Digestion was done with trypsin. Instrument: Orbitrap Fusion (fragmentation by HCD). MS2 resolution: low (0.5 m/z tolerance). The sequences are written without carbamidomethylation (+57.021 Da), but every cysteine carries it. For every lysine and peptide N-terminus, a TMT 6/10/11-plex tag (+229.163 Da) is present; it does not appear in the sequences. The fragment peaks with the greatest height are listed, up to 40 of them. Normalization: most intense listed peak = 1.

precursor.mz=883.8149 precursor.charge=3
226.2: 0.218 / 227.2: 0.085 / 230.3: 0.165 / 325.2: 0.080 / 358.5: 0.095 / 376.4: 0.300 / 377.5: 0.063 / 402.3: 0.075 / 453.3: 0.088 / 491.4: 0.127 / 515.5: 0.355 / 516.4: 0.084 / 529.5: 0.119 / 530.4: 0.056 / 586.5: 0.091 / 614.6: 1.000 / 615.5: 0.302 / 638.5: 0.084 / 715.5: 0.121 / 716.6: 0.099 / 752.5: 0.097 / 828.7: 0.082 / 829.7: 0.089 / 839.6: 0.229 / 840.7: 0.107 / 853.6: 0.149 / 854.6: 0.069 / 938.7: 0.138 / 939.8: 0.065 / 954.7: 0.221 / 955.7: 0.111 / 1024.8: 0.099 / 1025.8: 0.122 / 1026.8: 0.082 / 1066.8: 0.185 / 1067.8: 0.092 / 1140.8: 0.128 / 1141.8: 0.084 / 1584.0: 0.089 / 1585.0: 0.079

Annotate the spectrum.
y1 = 376.4, y2 = 491.4, y3 = 638.5, y4 = 752.5, y5 = 853.6, y6 = 954.7, y7 = 1140.8, y12 = 1584.0, b2 = 402.3, b3 = 515.5, b4 = 614.6, b6 = 839.6, b7 = 938.7, b8 = 1066.8, y1-H2O = 358.5, a4 = 586.5, y1 iso1 = 377.5, b3 iso1 = 516.4, b4 iso1 = 615.5, b6 iso1 = 840.7, y5 iso1 = 854.6, b7 iso1 = 939.8, y6 iso1 = 955.7, b8 iso1 = 1067.8, y7 iso1 = 1141.8, y12 iso1 = 1585.0

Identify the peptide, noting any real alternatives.
ATLVPQVQPSTSAWTTNFDK
Probability correct: 0.99
Not ruled out: none found

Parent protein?
Zinc finger protein 830 (ZNF830, Q96NB3), residues 118 to 137.

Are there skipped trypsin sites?
No site was missed.

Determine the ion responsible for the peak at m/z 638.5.
The signal at m/z 638.5 corresponds to y3, namely the last 3 residues (FDK), charge 1+.

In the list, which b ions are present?
b2, b3, b4, b6, b7 and b8.